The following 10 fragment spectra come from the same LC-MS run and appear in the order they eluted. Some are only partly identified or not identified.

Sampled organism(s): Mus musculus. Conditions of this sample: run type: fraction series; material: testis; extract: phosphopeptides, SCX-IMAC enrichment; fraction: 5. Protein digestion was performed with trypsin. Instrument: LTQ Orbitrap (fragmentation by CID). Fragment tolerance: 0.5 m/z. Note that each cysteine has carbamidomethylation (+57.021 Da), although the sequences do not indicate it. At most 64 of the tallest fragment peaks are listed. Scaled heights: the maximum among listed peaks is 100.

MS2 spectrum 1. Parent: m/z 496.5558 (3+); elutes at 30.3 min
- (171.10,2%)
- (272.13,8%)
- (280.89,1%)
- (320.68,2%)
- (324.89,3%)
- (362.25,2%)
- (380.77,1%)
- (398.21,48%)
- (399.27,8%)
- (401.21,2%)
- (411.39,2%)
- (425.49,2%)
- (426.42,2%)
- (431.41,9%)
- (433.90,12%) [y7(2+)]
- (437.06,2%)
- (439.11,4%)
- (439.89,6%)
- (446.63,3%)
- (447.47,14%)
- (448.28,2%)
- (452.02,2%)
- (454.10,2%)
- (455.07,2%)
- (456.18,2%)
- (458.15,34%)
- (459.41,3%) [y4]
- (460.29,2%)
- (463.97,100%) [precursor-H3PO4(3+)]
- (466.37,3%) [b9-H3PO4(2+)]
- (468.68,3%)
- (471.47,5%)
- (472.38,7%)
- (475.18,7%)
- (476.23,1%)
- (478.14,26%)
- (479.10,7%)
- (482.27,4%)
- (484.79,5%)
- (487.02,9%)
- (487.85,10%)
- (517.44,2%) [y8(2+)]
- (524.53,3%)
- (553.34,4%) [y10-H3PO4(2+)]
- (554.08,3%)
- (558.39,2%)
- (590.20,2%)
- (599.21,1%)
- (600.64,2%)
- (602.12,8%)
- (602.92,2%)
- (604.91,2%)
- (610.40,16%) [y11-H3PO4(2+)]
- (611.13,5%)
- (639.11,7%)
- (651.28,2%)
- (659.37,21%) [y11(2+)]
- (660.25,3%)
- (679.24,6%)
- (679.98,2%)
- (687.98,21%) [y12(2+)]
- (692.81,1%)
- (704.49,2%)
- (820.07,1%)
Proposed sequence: LGNGLS[+79.9663]PET[+79.9663]PSKK [strong, 95%]
Calculated mass: 1486.6470 Da
Bonds covered: 5 of 12
Protein's organism: Mus musculus
Residues the ladder does not order: N3-L5, P7-T9, P10-K13

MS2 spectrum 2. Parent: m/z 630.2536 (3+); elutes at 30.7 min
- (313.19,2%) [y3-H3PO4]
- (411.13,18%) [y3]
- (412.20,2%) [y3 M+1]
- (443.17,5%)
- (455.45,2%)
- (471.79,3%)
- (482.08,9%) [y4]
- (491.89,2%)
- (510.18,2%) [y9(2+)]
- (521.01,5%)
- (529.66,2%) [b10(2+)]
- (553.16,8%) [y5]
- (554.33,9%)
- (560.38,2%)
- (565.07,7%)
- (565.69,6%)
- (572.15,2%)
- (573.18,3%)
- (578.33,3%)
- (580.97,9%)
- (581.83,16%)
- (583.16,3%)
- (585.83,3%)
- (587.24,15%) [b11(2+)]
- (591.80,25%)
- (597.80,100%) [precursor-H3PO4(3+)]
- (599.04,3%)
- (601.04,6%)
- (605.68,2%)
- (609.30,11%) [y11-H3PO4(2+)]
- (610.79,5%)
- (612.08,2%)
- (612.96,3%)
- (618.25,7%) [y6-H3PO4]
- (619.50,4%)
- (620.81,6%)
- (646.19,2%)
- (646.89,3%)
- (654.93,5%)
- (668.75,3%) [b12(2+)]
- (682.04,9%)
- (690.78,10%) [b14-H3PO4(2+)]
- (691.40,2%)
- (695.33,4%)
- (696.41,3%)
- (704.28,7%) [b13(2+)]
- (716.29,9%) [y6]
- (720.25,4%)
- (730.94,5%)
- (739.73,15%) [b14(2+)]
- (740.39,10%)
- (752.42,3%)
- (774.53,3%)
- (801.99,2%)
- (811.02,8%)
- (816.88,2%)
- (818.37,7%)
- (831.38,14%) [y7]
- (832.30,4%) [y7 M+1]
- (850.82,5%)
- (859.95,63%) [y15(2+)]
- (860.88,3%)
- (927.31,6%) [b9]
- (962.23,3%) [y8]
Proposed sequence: AVSKTSES[+79.9663]GMDYAAS[+79.9663]PK [very weak, 35%]; else AVS[+79.9663]KTSESGMDYAAS[+79.9663]PK [very weak, 25%]; else AVSKTS[+79.9663]ESGMDYAAS[+79.9663]PK [very weak, 20%]; else AVSKT[+79.9663]SESGMDYAAS[+79.9663]PK [very weak, 15%]
Positional isomers that this scan does not fully resolve.
Protein's organism: Mus musculus

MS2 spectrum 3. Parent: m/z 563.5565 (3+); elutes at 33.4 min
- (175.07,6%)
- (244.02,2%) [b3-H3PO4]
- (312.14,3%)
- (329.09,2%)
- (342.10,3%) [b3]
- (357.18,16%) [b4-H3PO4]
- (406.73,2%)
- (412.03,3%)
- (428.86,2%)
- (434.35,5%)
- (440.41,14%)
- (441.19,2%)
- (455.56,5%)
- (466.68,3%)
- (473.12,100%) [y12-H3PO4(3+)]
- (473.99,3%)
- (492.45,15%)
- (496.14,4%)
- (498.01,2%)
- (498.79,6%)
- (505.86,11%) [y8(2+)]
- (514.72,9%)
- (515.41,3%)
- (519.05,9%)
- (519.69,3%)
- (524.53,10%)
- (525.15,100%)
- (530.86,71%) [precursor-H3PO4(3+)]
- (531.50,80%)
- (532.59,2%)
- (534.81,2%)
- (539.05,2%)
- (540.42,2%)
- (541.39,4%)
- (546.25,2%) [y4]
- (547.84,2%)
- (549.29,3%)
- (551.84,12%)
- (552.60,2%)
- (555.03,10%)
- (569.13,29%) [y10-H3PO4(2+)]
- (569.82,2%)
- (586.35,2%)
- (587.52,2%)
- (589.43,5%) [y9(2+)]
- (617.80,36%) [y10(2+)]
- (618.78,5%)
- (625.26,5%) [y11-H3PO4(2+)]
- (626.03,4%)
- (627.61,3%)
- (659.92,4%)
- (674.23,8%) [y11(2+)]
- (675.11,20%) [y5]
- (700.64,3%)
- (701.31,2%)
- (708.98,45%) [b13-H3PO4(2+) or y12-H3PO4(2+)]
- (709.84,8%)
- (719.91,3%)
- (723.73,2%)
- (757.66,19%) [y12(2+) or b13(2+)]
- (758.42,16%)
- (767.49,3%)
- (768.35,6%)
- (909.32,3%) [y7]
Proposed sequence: SSS[+79.9663]LGS[+79.9663]TPHEELER [very weak, 30%]; else S[+79.9663]SSLGS[+79.9663]TPHEELER [very weak, 30%]; else SS[+79.9663]SLGS[+79.9663]TPHEELER [very weak, 15%]; else SSS[+79.9663]LGST[+79.9663]PHEELER [very weak, 10%]; else anything else [very weak, 15%]
Positional isomers that this scan does not fully resolve.
Protein's organism: Mus musculus

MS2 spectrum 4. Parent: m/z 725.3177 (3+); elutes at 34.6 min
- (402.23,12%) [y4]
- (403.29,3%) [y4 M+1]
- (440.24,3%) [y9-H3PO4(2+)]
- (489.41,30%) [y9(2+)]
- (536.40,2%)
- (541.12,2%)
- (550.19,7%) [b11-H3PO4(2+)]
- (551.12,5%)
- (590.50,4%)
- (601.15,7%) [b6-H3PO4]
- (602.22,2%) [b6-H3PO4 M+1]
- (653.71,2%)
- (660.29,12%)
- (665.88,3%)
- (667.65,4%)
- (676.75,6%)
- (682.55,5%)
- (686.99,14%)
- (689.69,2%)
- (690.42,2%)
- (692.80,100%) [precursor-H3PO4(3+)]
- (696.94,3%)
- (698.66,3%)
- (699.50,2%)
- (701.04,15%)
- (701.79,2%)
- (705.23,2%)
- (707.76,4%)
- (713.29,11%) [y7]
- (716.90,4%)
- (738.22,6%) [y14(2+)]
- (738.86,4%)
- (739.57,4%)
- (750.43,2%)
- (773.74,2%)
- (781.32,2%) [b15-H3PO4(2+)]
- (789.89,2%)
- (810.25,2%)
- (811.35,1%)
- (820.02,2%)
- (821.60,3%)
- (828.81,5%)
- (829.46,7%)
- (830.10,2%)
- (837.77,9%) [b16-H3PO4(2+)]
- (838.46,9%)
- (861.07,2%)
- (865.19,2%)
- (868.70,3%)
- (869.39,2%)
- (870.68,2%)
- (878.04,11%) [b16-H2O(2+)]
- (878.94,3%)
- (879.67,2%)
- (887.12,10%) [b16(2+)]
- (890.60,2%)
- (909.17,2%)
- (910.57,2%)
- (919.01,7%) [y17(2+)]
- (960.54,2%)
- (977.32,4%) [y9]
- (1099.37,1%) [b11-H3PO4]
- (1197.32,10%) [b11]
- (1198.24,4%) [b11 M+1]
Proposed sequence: LSHPPS[+79.9663]PPSGCPS[+79.9663]PTIPASK [strong, 85%]; else LS[+79.9663]HPPSPPSGCPS[+79.9663]PTIPASK [very weak, 10%]
Positional isomers that this scan does not fully resolve.
Calculated mass: 2172.9316 Da
Bonds covered: 5 of 19
Protein's organism: Mus musculus
Residues the ladder does not order: L1-H3, P4-S6, P7-C11, P12-S13, P14-I16, P17-K20

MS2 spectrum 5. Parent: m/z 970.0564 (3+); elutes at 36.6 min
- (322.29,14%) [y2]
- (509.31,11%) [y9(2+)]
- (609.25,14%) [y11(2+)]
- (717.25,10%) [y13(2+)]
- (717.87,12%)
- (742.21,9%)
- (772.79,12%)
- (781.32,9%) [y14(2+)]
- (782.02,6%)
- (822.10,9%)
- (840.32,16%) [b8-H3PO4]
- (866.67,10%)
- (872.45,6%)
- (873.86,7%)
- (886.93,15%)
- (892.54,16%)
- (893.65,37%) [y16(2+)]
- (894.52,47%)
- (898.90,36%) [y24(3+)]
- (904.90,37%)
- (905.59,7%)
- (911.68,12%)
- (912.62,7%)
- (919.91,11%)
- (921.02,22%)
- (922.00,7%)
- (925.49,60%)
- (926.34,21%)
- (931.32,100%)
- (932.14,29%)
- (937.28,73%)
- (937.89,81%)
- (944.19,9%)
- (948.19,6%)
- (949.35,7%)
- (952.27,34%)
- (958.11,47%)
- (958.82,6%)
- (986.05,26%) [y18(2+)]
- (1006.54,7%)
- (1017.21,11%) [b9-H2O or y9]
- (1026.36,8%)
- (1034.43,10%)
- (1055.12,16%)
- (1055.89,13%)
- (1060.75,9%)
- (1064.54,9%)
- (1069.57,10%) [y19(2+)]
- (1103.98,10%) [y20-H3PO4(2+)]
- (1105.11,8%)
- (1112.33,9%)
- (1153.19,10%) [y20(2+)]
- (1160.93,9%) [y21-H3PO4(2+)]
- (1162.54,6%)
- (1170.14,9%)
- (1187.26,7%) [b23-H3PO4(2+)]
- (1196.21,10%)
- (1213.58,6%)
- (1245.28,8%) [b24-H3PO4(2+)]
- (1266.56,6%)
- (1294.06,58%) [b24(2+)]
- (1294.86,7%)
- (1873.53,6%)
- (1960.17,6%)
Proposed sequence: VDSSTNS[+79.9663]S[+79.9663]PSPQQSESLSPAHTSDFR [very weak, 35%]; else VDS[+79.9663]STNSS[+79.9663]PSPQQSESLSPAHTSDFR [very weak, 15%]; else VDSS[+79.9663]TNSS[+79.9663]PSPQQSESLSPAHTSDFR [very weak, 15%]; else VDSST[+79.9663]NSS[+79.9663]PSPQQSESLSPAHTSDFR [very weak, 5%]; else anything else [very weak, 30%]
Positional isomers that this scan does not fully resolve.

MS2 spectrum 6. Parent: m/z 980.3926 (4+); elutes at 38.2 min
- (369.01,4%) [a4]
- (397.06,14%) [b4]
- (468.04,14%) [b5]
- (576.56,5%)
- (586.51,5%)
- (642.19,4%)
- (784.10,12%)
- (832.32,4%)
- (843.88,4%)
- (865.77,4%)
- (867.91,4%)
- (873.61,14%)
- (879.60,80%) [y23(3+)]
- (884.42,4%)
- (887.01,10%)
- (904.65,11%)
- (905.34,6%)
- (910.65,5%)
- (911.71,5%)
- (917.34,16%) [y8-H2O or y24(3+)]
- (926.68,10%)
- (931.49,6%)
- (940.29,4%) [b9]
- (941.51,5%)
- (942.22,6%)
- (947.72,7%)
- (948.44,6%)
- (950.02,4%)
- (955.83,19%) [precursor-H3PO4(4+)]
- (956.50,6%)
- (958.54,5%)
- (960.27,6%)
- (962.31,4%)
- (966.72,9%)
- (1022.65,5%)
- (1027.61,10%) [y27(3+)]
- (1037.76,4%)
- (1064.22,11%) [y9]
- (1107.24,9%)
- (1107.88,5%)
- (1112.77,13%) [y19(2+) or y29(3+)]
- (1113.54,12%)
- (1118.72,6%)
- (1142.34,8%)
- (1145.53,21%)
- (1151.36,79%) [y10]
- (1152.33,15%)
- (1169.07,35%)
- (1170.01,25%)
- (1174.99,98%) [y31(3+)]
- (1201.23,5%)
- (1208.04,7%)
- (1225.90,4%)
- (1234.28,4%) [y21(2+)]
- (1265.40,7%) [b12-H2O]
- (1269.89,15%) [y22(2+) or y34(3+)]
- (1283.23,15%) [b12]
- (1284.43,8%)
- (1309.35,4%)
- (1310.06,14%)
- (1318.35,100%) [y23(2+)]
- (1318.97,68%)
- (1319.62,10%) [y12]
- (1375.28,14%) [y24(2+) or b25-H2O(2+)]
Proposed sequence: [-17.0265]-QADVADQQTTELPAENGET[+79.9663]ENQS[+79.9663]PASEEEKEAKSD [weak, 40%]; else [-17.0265]-QADVADQQTTELPAENGETENQS[+79.9663]PASEEEKEAKS[+79.9663]D [very weak, 25%]; else [-17.0265]-QADVADQQTTELPAENGETENQS[+79.9663]PAS[+79.9663]EEEKEAKSD [very weak, 20%]; else anything else [very weak, 15%]
Positional isomers that this scan does not fully resolve.

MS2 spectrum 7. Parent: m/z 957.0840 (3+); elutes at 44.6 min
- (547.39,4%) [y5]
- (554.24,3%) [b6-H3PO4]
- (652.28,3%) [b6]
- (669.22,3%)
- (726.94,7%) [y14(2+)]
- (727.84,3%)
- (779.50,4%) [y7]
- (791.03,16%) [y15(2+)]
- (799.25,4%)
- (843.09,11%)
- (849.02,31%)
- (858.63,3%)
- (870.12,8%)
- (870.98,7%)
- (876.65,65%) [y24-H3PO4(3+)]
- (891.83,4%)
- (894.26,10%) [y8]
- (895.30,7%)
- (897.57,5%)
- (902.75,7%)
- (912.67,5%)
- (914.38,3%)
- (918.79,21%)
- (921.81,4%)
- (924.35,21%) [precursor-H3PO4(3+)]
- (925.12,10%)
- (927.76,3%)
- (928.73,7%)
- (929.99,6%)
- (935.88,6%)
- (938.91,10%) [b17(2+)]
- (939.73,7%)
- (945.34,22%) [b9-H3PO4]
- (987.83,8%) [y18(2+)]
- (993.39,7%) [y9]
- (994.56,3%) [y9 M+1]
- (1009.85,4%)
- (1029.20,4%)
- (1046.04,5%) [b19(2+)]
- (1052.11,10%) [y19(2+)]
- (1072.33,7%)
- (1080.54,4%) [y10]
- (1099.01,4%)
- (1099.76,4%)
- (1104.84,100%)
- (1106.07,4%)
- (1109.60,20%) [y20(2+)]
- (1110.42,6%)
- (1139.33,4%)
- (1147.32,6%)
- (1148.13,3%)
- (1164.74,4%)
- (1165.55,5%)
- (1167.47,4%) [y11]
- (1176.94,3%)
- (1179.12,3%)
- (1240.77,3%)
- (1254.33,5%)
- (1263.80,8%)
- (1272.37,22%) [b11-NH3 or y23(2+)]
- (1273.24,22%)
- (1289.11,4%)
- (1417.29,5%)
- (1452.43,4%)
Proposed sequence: SGT[+79.9663]PTQDEM[+15.9949]MDKPTSSSVDTMSLLSK [weak, 50%]; else S[+79.9663]GTPTQDEM[+15.9949]MDKPTSSSVDTMSLLSK [very weak, 35%]; else anything else [very weak, 15%]
Positional isomers that this scan does not fully resolve.
Protein's organism: Mus musculus

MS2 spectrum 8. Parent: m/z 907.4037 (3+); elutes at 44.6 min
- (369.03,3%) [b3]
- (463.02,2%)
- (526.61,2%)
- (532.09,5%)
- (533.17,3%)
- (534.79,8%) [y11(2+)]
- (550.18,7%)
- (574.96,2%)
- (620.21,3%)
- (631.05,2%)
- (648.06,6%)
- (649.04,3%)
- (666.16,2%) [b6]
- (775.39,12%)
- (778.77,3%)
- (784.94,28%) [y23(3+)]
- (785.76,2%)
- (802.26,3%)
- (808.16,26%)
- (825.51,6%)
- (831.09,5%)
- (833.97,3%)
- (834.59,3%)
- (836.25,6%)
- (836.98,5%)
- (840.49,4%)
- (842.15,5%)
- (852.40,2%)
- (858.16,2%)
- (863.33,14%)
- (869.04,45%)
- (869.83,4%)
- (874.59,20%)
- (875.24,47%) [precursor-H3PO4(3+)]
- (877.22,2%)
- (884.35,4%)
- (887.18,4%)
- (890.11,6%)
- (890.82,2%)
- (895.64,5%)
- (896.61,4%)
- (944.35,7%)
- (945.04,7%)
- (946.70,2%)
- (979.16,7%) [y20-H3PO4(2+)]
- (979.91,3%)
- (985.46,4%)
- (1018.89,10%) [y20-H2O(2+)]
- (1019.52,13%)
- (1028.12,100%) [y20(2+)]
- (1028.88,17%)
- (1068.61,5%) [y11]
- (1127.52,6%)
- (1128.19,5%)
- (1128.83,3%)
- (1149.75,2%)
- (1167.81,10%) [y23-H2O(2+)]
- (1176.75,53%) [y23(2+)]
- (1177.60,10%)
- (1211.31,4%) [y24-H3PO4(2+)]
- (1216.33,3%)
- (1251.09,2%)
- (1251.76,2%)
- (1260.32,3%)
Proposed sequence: NSS[+79.9663]PSIS[+79.9663]PNTSFASDGSPSPLGGIKR [very weak, 20%]; else NSS[+79.9663]PSISPNTSFASDGS[+79.9663]PSPLGGIKR [very weak, 20%]; else NSS[+79.9663]PSISPNTSFAS[+79.9663]DGSPSPLGGIKR [very weak, 15%]; else NSS[+79.9663]PSISPNTSFASDGSPS[+79.9663]PLGGIKR [very weak, 15%]; else anything else [very weak, 30%]
Positional isomers that this scan does not fully resolve.

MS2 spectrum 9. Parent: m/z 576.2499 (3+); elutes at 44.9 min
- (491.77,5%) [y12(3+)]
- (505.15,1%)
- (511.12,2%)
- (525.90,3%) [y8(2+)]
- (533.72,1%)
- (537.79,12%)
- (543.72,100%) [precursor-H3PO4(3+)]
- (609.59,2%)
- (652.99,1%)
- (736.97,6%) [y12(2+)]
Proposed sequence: SS[+79.9663]PASS[+79.9663]PELPWRPR [moderate, 65%]; else S[+79.9663]SPASS[+79.9663]PELPWRPR [very weak, 15%]; else SS[+79.9663]PAS[+79.9663]SPELPWRPR [very weak, 5%]; else anything else [very weak, 15%]
Positional isomers that this scan does not fully resolve.
Protein's organism: Mus musculus

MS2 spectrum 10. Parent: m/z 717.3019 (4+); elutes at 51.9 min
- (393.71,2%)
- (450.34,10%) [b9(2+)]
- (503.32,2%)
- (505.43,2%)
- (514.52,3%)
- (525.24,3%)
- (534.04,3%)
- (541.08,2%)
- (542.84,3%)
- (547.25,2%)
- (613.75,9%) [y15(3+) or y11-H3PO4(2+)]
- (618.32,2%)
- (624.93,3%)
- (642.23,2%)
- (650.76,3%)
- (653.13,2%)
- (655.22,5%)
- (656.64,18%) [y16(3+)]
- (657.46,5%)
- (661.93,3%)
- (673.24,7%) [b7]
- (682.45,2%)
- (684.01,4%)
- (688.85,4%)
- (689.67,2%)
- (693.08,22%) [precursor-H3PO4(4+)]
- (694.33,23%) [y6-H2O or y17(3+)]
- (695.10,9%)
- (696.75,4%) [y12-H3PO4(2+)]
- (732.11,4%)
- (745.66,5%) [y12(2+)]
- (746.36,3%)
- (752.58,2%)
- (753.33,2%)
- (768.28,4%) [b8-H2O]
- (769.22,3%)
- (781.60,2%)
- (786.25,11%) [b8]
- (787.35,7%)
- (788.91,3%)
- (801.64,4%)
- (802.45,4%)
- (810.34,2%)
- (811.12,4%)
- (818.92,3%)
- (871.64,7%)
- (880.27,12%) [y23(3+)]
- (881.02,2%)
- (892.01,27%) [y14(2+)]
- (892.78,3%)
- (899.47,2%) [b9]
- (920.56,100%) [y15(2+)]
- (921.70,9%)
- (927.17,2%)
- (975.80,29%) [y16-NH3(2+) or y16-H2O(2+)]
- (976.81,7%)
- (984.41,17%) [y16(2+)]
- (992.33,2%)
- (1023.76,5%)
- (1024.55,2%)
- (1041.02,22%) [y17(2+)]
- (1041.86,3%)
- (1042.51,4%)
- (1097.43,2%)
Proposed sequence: VQSGMGLILQGYES[+79.9663]GS[+79.9663]EEEGEIHEK [very strong, 98%]
Calculated mass: 2865.1817 Da
Bonds covered: 7 of 24
Residues the ladder does not order: V1-Q2, S3-L7, Y12-E13, S14-K25